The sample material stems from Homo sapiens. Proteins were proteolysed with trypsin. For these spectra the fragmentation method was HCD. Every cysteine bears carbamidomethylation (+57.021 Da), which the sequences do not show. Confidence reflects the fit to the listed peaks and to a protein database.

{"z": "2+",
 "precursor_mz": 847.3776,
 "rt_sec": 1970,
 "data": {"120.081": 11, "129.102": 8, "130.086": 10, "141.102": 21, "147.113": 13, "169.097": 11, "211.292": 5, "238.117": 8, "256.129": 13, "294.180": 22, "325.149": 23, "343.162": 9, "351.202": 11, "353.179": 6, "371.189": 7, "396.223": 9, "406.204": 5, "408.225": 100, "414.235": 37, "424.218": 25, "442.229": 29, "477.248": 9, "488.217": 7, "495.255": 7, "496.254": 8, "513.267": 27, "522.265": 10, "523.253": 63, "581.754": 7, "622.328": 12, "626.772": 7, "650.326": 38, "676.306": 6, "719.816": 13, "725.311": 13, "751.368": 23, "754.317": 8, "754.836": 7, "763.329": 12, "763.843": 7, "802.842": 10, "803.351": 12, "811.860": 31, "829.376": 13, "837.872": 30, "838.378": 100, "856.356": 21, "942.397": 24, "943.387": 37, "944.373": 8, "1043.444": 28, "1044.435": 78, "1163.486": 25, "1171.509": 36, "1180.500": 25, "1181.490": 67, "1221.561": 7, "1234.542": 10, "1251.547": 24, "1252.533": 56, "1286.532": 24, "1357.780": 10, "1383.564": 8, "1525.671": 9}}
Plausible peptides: {"APSSVAHTSMSDN[+0.9840]GGFK": "almost certain, 99%"}
Modifications: deamidation on N13; Molecular formula: C70H108N20O27S; Calculated monoisotopic mass: 1692.7413 Da; Mass error: -0.4 ppm; Share of listed intensity explained: 80%; Backbone bonds with an ion: 15 of 16; Source protein: U5 small nuclear ribonucleoprotein TSSC4 (TSSC4, Q9Y5U2)
Identified fragments:
- y4, 408.225
- p-18(2+), 838.378
- y10, 1044.435
- y11, 1181.490
- y5, 523.253
- y12, 1252.533
- b7, 650.326
- y9, 943.387
- a5, 414.235
- b12, 1171.509
- y16(2+), 811.860
- b5, 442.229
- b6, 513.267
- b5-18, 424.218
- y11-18, 1163.486
- b13, 1286.532
- b4-18, 325.149
- b8, 751.368
- y2, 294.180
- y8, 856.356
- a2, 141.102
- y14(2+), 719.816
- y7, 725.311
- b3, 256.129
- y1, 147.113
- y16-17(2+), 803.351
- a7, 622.328
- y15(2+), 763.329
- b2, 169.097
- y3, 351.202
- immonium F, 120.081
- y1-17, 130.086
- y16-18(2+), 802.842
- y15, 1525.671
- b4, 343.162
- y1-18, 129.102
- b3-18, 238.117
- y15-18(2+), 754.317
- b15-17, 1383.564
- b6-18, 495.255
- y12(2+), 626.772
- y13(2+), 676.306